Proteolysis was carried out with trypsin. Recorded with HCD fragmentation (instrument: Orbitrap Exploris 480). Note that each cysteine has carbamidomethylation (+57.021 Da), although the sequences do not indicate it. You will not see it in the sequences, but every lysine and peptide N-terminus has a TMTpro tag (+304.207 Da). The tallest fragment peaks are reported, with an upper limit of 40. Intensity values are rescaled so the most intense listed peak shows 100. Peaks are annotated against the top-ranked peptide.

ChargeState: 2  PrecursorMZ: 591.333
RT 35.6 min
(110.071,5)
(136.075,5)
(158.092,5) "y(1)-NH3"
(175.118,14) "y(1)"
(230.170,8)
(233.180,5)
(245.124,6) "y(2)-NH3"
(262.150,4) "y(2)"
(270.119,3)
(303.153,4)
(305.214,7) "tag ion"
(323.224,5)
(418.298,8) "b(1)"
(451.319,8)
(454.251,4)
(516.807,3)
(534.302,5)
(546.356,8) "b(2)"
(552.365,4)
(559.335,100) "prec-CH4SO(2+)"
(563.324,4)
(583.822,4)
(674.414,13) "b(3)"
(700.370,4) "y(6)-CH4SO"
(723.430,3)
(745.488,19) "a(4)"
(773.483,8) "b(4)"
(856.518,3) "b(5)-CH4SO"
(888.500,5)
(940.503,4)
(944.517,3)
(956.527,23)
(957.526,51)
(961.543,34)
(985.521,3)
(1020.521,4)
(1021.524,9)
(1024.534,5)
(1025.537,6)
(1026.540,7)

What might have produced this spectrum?
  LQQVM(ox)SR	99%

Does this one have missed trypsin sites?
Missed cleavages: none.